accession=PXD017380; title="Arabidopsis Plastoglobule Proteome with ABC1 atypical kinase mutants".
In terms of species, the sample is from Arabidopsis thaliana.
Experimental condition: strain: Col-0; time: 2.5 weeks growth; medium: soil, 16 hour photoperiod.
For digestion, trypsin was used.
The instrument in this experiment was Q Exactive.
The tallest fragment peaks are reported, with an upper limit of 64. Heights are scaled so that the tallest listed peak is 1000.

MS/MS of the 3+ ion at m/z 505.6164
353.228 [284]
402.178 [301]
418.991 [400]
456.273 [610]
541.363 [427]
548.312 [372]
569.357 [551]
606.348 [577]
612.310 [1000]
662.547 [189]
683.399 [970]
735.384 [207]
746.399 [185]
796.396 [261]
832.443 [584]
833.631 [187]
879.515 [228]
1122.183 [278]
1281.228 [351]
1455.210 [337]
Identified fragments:
683.399: b5
456.273: b3
832.443: y8
606.348: y6
569.357: b4
541.363: a4
735.384: y7
Proposed peptides:
* RLWINPETVTASK | fairly high, 90%
Chemical formula: C68H111N19O20
Calculated mass: 1513.8253 Da
Mass error: +1.4 ppm
Backbone bonds with an ion: 5 of 12
Precursor neutral mass: 1513.827 Da